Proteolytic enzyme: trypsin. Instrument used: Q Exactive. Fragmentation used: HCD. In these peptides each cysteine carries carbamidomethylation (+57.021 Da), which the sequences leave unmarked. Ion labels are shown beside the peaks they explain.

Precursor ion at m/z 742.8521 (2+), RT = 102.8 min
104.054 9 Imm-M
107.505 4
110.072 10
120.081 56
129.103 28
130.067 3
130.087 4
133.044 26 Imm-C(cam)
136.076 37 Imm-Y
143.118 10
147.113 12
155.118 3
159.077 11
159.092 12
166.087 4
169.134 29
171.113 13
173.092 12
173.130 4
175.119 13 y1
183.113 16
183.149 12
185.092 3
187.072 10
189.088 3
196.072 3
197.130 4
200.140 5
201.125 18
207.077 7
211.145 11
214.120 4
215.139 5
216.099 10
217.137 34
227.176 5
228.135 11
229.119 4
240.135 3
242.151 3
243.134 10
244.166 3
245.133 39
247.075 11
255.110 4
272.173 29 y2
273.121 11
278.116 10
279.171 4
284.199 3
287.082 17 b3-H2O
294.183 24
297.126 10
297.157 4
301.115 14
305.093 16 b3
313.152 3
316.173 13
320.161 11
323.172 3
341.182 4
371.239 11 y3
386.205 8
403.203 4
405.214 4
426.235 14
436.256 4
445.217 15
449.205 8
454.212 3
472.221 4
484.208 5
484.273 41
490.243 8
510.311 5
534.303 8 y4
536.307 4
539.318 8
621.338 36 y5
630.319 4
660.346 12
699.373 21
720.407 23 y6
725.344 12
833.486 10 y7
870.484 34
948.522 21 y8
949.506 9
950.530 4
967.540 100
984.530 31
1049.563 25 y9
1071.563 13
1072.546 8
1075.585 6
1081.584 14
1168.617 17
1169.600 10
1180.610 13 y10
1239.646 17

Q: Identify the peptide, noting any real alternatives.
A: GSCMTDLVSYVPR
Chance of being right: 99%
Next best: none